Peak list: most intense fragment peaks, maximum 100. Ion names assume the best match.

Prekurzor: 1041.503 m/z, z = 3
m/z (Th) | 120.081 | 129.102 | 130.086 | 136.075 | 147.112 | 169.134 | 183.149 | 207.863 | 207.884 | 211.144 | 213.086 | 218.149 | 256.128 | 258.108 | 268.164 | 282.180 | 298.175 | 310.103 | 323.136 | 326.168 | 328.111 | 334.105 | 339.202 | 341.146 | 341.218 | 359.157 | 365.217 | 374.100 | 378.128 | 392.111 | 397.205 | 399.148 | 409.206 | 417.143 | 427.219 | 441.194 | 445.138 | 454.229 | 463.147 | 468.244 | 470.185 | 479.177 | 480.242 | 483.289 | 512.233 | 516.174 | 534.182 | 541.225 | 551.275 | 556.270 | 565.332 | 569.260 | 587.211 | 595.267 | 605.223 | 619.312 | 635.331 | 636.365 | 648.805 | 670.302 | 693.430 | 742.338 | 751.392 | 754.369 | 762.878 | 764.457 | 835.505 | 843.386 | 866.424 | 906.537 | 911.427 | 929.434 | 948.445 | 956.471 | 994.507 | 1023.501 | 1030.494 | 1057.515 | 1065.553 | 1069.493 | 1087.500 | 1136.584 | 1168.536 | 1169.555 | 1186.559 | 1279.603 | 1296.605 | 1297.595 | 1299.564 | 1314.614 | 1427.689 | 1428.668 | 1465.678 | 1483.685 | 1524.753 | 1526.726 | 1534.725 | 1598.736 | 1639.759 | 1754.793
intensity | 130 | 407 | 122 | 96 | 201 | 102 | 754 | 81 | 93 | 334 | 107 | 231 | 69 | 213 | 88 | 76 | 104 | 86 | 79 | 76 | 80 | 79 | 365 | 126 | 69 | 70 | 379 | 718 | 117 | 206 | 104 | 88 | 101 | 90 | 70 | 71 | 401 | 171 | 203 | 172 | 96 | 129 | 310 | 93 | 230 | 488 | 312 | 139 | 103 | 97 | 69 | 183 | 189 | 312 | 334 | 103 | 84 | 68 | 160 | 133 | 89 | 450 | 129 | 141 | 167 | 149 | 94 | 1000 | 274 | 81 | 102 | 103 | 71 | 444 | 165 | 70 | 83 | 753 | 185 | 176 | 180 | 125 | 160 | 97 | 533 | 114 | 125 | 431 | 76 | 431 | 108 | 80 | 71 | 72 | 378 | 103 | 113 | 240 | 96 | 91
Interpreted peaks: 120.081 imm(F); 129.102 y1-18; 130.086 y1-17; 147.112 y1; 183.149 int PL-28; 211.144 int PL; 213.086 int DP; 218.149 y2; 256.128 int TGP; 258.108 int QE; 268.164 int GPL; 282.180 int PLA; 298.175 int PVT; 326.168 int DPI; 328.111 b3-64; 334.105 int DM(+15.99)A; 339.202 int PIQ; 341.146 int QET-18; 359.157 int QET; 365.217 y3; 374.100 b3-18; 378.128 int FDD; 392.111 b3; 397.205 int PLAD; 399.148 b4-64; 441.194 int DDPI; 445.138 b4-18; 454.229 int DPIQ; 463.147 b4; 468.244 int PIQE; 470.185 b5-64; 479.177 int TFDD; 480.242 y4; 512.233 int PLADD; 516.174 b5-18; 534.182 b5; 541.225 b6-64; 565.332 int PVTGPL; 587.211 b6-18; 595.267 y5; 605.223 b6; 648.805 y11-18(2+); 742.338 y6; 754.369 y13-17(2+); 762.878 y13(2+); 843.386 y7; 911.427 b9-18; 929.434 b9; 956.471 y8; 1023.501 b11-64; 1030.494 b10; 1057.515 y9; 1069.493 b11-18; 1087.500 b11; 1168.536 y10-18; 1186.559 y10; 1296.605 y11-18; 1297.595 y11-17; 1314.614 y11; 1427.689 y12; 1465.678 b15-18; 1483.685 b15; 1524.753 y13; 1534.725 b16-64; 1598.736 b16; 1639.759 y14; 1754.793 y15
ID: EDM(+15.99)AAAKPVTGPLADDPIQETITFDDFAK
Confidence: 0.99
Other possibilities: none
PTMs: oxidation on M3 | Molecular formula: C137H212N32O49S | Share of listed intensity explained: 81% | Bonds covered: 22 of 28 | Measured neutral mass: 3121.487 Da | Order not shown by the fragments: E1-M3, K7-V9, P12-A14

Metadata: The proteins were cleaved with trypsin. Spectra were acquired by HCD fragmentation; the instrument was Q Exactive.